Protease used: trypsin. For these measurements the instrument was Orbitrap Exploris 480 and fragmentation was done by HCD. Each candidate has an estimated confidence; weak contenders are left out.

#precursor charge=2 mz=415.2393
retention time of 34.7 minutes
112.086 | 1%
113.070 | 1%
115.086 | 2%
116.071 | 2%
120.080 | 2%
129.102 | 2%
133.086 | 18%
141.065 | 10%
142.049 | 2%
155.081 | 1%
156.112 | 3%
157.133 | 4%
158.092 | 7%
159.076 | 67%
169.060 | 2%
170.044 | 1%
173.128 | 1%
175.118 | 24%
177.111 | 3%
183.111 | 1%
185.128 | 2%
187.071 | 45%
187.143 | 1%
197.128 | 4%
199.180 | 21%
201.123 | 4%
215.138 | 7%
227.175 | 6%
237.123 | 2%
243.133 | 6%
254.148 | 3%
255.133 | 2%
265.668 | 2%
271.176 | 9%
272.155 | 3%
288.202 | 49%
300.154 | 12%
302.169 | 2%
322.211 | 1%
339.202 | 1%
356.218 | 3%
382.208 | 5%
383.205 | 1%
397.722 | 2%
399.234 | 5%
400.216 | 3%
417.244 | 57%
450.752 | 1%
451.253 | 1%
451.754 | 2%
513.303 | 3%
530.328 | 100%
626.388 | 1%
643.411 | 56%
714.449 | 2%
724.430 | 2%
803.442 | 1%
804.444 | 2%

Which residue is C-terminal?
The residue is arginine (R).

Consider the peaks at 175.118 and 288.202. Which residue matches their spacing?
Subtraction gives 113.084, which matches the residue mass of leucine or isoleucine (L/I) (113.084).

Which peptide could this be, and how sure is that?
DALIELR
Probability: 99%

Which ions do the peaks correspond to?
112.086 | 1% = R-NH3 immonium
113.070 | 1% = ?
115.086 | 2% = ?
116.071 | 2% = ?
120.080 | 2% = ?
129.102 | 2% = ?
133.086 | 18% = ?
141.065 | 10% = ?
142.049 | 2% = ?
155.081 | 1% = ?
156.112 | 3% = ?
157.133 | 4% = int(AL-CO)
158.092 | 7% = y1-NH3
159.076 | 67% = a2
169.060 | 2% = b2-H2O
170.044 | 1% = ?
173.128 | 1% = ?
175.118 | 24% = y1
177.111 | 3% = ?
183.111 | 1% = ?
185.128 | 2% = int(AL)
187.071 | 45% = b2
187.143 | 1% = ?
197.128 | 4% = ?
199.180 | 21% = int(LI-CO)
201.123 | 4% = ?
215.138 | 7% = int(IE-CO)
227.175 | 6% = int(LI)
237.123 | 2% = ?
243.133 | 6% = int(IE)
254.148 | 3% = ?
255.133 | 2% = ?
265.668 | 2% = y4 2+
271.176 | 9% = y2-NH3
272.155 | 3% = ?
288.202 | 49% = y2
300.154 | 12% = b3
302.169 | 2% = ?
322.211 | 1% = y5 2+
339.202 | 1% = ?
356.218 | 3% = int(LIE)
382.208 | 5% = ?
383.205 | 1% = ?
397.722 | 2% = ?
399.234 | 5% = y3-H2O
400.216 | 3% = y3-NH3
417.244 | 57% = y3
450.752 | 1% = ?
451.253 | 1% = ?
451.754 | 2% = ?
513.303 | 3% = y4-NH3
530.328 | 100% = y4
626.388 | 1% = y5-NH3
643.411 | 56% = y5
714.449 | 2% = y6
724.430 | 2% = ?
803.442 | 1% = ?
804.444 | 2% = ?

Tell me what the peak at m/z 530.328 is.
The peak at m/z 530.328 is the ion y4, which here means the last 4 residues (IELR), charge 1+.

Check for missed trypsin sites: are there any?
No site was missed.

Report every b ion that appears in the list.
b2 and b3.

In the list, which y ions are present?
y1, y2, y3, y4, y5 and y6.